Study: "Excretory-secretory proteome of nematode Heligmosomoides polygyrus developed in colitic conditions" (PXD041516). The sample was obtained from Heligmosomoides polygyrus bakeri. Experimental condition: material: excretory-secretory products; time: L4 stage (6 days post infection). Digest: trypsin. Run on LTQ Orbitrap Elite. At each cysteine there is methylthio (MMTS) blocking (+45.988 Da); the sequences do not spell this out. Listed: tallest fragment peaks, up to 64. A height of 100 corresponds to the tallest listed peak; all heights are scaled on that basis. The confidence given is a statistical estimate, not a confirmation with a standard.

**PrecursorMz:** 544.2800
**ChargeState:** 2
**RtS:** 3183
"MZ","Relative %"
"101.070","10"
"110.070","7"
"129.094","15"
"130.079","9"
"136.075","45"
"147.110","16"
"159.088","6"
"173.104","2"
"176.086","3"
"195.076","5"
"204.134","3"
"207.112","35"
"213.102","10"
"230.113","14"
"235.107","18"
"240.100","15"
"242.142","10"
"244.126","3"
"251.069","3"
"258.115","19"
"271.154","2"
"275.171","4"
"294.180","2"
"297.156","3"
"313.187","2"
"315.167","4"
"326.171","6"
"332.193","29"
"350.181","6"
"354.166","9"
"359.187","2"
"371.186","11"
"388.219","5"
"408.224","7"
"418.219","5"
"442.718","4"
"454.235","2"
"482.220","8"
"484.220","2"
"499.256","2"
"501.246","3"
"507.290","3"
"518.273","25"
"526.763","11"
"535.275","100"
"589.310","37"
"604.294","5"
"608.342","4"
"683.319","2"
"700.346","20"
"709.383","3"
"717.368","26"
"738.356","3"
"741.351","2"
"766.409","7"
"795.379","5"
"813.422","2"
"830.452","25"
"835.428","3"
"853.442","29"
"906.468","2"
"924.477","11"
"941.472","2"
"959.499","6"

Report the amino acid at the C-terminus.
It is lysine (K).

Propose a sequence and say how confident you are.
1) QEIQAWGQK - secure

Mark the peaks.
101.07 [a1], 147.11 [y1], 230.11 [a2], 240.10 [b2-18], 275.17 [y2], 313.19 [int IQA], 315.17 [y3-17], 332.19 [y3], 354.17 [b3-17], 359.19 [y6^2], 482.22 [b4-17], 499.26 [b4], 501.25 [y4-17], 518.27 [y4], 535.28 [precursor-18^2], 589.31 [y5], 700.35 [y6-17], 717.37 [y6], 738.36 [b6-18], 795.38 [b7-18], 813.42 [y7-17], 830.45 [y7], 959.50 [y8]

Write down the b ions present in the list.
b4.

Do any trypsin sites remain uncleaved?
None.